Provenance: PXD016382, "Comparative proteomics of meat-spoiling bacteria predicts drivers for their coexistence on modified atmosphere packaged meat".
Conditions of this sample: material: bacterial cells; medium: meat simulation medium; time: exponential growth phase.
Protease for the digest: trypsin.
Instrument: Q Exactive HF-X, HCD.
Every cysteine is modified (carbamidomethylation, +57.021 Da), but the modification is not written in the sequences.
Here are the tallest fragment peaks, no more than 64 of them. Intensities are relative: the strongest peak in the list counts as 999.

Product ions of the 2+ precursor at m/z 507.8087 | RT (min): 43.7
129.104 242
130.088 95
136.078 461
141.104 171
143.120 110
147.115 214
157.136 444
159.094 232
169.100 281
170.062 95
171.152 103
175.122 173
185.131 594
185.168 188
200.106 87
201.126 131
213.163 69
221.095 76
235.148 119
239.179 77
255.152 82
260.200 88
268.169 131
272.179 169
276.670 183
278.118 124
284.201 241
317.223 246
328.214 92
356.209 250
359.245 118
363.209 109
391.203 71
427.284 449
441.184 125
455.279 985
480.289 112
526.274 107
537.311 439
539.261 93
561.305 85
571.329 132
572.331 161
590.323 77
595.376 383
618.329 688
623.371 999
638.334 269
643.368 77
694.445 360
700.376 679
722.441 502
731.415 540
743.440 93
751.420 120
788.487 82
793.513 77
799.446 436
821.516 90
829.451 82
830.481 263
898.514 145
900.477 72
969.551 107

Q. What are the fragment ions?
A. 175.122: y1, 359.245: y3, 561.305: y5, 618.329: y6, 731.415: y7, 830.481: y8, 185.131: b2, 284.201: b3, 157.136: a2

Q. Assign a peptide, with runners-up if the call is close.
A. ALVIGSDIAR 99%
Apparently also in the isolation window: RAGAVPAVVYGYGIK (3+), giving 147.115: y1, 260.200: y2, 317.223: y3, 356.209: b4, 455.279: b5, 480.289: y4, 537.311: y5, 623.371: b7, 700.376: y6, 722.441: b8, 799.446: y7, 821.516: b9, 898.514: y8, 969.551: y9